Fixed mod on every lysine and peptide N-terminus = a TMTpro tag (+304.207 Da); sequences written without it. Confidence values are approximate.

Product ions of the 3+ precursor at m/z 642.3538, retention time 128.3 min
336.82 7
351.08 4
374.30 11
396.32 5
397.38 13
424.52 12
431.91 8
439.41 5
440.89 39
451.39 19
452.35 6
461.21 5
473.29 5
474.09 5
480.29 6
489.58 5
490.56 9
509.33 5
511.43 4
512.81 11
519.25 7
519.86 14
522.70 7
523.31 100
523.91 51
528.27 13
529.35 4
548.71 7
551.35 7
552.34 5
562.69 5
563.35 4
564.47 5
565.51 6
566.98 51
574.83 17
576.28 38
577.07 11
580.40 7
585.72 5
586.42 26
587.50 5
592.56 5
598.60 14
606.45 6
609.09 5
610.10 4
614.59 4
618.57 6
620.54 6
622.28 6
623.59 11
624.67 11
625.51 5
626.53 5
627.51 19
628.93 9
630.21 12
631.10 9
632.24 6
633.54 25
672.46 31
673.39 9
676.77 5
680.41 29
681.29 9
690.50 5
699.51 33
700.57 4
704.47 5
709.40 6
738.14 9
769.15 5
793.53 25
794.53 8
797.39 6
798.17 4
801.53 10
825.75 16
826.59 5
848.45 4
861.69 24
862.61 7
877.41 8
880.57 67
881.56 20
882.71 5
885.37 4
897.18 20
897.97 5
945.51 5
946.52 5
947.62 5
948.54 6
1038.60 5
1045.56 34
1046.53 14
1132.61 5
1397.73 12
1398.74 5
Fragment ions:
| m/z | ion |
|---|---|
| 672.46 | y5 |
| 801.53 | y6 |
| 948.54 | y7 |
| 1045.56 | y8 |
| 1132.61 | y9 |
| 566.98 | y9++ |
| 623.59 | y10++ |
| 551.35 | b2 |
| 680.41 | b3 |
| 793.53 | b4 |
| 397.38 | b4++ |
| 880.57 | b5 |
| 440.89 | b5++ |
| 627.51 | b8++ |
| 825.75 | b11++ |
| 523.31 | y8++ or a2 |
| 673.39 | y5 iso1 |
| 681.29 | b3 iso1 |
| 794.53 | b4 iso1 |
| 881.56 | b5 iso1 |
| 1046.53 | y8 iso1 |
Suggested sequence: VFEISPFEPWITR
Estimated confidence: very high, 99%
Molecular formula: C87[13C]7H138N18[15N]2O23
Theoretical neutral mass: 1924.0419 Da
Precursor mass error: -1.2 ppm
Bonds covered: 8 of 12
Protein match: NADH dehydrogenase [ubiquinone] 1 alpha subcomplex subunit 9, mitochondrial (NDUFA9, Q16795)
Taxon: Homo sapiens
Order not shown by the fragments: V1-F2, P9-I11, T12-R13

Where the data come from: Sample from Homo sapiens. The sample: strain: HEK293T; material: cultured cells; extract: AHA-labelled newly synthesized proteins, streptavidin enrichment. Protein digestion was performed with trypsin. Instrument: Orbitrap Fusion Lumos, CID. Low-resolution MS/MS; allow 0.5 m/z on fragment masses.